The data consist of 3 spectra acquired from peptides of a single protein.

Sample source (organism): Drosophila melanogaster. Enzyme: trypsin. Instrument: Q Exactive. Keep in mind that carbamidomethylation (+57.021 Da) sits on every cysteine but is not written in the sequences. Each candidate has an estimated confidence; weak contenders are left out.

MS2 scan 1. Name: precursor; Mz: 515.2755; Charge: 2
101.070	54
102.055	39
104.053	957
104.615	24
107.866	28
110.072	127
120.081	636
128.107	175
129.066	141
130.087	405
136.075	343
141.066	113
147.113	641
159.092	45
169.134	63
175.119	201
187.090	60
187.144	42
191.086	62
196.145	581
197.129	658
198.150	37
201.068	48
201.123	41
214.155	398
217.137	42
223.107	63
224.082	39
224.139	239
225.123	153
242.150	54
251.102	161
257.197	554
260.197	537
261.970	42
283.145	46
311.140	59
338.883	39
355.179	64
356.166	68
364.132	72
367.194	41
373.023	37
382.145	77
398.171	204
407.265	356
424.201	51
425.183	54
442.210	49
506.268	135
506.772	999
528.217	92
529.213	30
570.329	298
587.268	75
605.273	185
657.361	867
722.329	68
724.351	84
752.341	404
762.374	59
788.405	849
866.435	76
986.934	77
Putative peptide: QLMSYFLK (prob. 0.99)
Ion assignments: 101.07 -> a1+, 104.05 -> imm. M, 120.08 -> imm. F, 130.09 -> y1-NH3+, 136.08 -> imm. Y, 147.11 -> y1+, 214.16 -> a2+, 223.11 -> internal SY-CO, 224.14 -> b2-H2O+, 225.12 -> b2-NH3+, 242.15 -> b2+, 251.10 -> internal SY, 260.20 -> y2+, 283.15 -> internal YF-CO, 311.14 -> internal YF, 355.18 -> b3-H2O+, 356.17 -> b3-NH3+, 364.13 -> internal MSY-H2O, 382.15 -> internal MSY, 398.17 -> internal SYF, 407.27 -> y3+, 442.21 -> b4-H2O+, 506.27 -> precursor-H2O++, 529.21 -> internal MSYF, 570.33 -> y4+, 605.27 -> b5-H2O+, 657.36 -> y5+, 752.34 -> b6-H2O+, 788.41 -> y6+

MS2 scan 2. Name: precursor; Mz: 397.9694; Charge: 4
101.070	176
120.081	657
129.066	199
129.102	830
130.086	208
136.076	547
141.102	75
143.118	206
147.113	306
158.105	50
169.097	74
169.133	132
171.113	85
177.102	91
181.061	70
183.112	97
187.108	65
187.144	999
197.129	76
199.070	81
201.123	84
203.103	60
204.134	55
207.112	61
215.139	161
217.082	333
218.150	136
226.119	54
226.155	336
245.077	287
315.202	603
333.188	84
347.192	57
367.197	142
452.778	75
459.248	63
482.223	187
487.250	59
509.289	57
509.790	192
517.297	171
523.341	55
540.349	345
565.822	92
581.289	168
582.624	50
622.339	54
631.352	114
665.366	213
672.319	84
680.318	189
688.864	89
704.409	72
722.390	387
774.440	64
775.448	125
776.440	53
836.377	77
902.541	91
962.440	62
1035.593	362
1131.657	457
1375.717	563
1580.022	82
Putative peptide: TLDEIDKAYPKPAK (prob. 0.99)
Ion assignments: 129.10 -> y1-H2O+, 130.09 -> y1-NH3+, 136.08 -> imm. Y, 147.11 -> y1+, 158.11 -> y3++, 187.14 -> a2+, 197.13 -> b2-H2O+, 201.12 -> y2-NH3+, 215.14 -> b2+, 218.15 -> y2+, 315.20 -> y3+, 509.29 -> y9++, 540.35 -> y5+, 565.82 -> y10++, 774.44 -> y7+, 902.54 -> y8+

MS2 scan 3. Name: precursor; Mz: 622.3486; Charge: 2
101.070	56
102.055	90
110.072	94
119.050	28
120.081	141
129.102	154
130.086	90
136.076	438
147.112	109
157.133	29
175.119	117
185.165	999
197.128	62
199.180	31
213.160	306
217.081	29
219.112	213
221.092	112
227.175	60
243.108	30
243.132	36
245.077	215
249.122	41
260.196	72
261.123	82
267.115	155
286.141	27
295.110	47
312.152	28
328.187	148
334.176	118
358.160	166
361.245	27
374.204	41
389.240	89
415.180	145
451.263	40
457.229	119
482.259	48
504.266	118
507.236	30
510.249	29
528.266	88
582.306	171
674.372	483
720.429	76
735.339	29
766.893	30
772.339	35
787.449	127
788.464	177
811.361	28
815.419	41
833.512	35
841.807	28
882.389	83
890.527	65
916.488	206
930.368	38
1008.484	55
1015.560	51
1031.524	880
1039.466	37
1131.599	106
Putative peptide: LVDELGLDEIK (prob. 0.90)
Ion assignments: 102.06 -> imm. E, 129.10 -> y1-H2O+, 130.09 -> y1-NH3+, 147.11 -> y1+, 185.17 -> a2+, 213.16 -> b2+, 217.08 -> internal DE-CO, 243.13 -> internal EL, 245.08 -> internal DE, 260.20 -> y2+, 286.14 -> internal GLD, 328.19 -> b3+, 358.16 -> internal DEL, 389.24 -> y3+, 415.18 -> internal DELG, 457.23 -> b4+, 504.27 -> y4+, 674.37 -> y6+, 787.45 -> y7+, 1031.52 -> y9+

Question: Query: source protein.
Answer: Uncharacterized protein (CG2164, Q8IMJ2).

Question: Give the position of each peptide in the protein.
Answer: LVDELGLDEIK (248-258), TLDEIDKAYPKPAK (537-550), QLMSYFLK (627-634).

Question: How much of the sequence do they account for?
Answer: Covered residues: 33/905 (4%).